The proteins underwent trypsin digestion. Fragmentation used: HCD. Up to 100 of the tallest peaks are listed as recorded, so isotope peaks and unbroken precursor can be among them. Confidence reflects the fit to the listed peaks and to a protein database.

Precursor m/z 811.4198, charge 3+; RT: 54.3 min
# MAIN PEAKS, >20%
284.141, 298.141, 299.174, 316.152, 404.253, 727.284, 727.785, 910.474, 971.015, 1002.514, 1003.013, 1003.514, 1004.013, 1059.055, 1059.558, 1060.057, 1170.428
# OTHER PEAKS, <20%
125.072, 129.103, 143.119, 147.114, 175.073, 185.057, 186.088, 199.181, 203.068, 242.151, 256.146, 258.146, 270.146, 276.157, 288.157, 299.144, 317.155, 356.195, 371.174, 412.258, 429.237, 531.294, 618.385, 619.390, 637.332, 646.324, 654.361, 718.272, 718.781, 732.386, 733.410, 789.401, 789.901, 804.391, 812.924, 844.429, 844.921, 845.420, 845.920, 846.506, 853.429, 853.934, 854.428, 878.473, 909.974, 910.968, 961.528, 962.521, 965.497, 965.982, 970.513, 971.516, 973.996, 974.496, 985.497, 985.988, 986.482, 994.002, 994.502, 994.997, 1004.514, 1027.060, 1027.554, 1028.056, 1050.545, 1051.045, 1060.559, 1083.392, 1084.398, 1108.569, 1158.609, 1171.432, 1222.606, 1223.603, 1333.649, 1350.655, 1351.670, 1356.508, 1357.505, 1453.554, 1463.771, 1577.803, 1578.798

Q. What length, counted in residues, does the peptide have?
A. The peptide is 21 residues long.

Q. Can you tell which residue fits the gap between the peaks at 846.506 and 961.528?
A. Difference 115.022, in line with aspartate (D) (residue mass 115.027).

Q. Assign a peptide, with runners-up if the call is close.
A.
  DSILGQIQNLQNM[Oxidation]DLDTIKEK (confidence 0.99)

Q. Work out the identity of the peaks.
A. 298.141 (b3-H2O) | 1003.013 (y17 2+ isotope) | 1002.514 (y17 2+) | 316.152 (b3) | 1003.514 (y17 2+ 2nd isotope) | 1059.558 (y18 2+ isotope) | 1059.055 (y18 2+) | 1060.057 (y18 2+ 2nd isotope) | 404.253 (y3) | 971.015 (y17-CH4SO 2+ isotope) | 910.474 (y15 2+ isotope) | 1004.013 (y17 2+ 3rd isotope) | 299.174 (LGQ internal) | 618.385 (y5) | 186.088 (GQ internal) | 844.921 (y14-NH3 2+) | 994.002 (y17-NH3 2+) | 203.068 (b2) | 909.974 (y15 2+) | 853.934 (y14 2+ isotope) | 970.513 (y17-CH4SO 2+) | 845.420 (y14-NH3 2+ isotope) | 1222.606 (y10) | 853.429 (y14 2+) | 276.157 (y2) | 299.144 (b3-H2O isotope) | 971.516 (y17-CH4SO 2+ 2nd isotope) | 994.502 (y17-NH3 2+ isotope) | 910.968 (y15 2+ 2nd isotope) | 733.410 (y6) | 789.901 (y13 2+ isotope) | 1060.559 (y18 2+ 3rd isotope) | 429.237 (b4) | 1027.554 (y18-CH4SO 2+ isotope) | 789.401 (y13 2+) | 1027.060 (y18-CH4SO 2+) | 129.103 (y1-H2O) | 846.506 (y7) | 175.073 (a2) | 994.997 (y17-NH3 2+ 2nd isotope) | 317.155 (b3 isotope) | 1350.655 (y11) | 288.157 (a3) | 258.146 (y2-H2O) | 356.195 (IQN internal) | 242.151 (QI internal) | 1051.045 (y18-NH3 2+ isotope) | 1223.603 (y10 isotope) | 1028.056 (y18-CH4SO 2+ 2nd isotope) | 961.528 (y8) | 845.920 (y14-NH3 2+ 2nd isotope) | 965.497 (y16-NH3 2+) | 854.428 (y14 2+ 2nd isotope) | 974.496 (y16 2+ isotope) | 619.390 (y5 isotope) | 973.996 (y16 2+) | 1158.609 (y10-CH4SO) | 1050.545 (y18-NH3 2+) | 1577.803 (y13) | 412.258 (ILGQ internal) | 1578.798 (y13 isotope) | 732.386 (y12 2+) | 1108.569 (y9) | 844.429 (y14-H2O 2+) | 185.057 (b2-H2O) | 1333.649 (y11-NH3) | 147.114 (y1)

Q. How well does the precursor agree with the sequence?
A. With a calculated m/z of 811.4161, the error comes to +4.6 ppm.